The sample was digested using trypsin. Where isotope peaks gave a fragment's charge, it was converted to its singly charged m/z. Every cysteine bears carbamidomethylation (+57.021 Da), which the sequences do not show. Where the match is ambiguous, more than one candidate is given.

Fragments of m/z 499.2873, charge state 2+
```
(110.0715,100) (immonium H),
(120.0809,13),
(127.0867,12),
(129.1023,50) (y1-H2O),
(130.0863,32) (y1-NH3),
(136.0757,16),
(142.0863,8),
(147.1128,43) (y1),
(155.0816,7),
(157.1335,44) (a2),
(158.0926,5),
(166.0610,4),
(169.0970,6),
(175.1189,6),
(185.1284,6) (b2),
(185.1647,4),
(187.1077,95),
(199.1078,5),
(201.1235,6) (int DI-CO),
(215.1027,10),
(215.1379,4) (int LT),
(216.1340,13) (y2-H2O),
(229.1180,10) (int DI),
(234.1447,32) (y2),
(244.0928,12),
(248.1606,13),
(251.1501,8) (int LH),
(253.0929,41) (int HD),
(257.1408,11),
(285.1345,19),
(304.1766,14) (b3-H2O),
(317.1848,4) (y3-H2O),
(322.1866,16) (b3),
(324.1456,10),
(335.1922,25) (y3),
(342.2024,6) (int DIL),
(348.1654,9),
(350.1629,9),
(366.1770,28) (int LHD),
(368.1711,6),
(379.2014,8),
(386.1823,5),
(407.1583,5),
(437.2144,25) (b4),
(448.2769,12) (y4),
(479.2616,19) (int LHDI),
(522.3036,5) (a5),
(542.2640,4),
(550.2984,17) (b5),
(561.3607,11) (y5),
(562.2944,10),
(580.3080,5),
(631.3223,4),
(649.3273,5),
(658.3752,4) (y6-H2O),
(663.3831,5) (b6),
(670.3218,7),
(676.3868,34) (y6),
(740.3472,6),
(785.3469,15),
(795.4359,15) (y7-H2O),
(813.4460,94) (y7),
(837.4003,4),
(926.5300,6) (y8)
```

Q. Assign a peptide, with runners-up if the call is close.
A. ALHDILTSK (confidence 0.99)

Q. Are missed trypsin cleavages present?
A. The peptide contains none.

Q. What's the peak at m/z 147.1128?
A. Peak m/z 147.1128 -> y1: the last residue (K), charge 1+.

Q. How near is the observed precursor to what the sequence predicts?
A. The theoretical value, m/z 499.2875, yields a relative error of -0.3 ppm.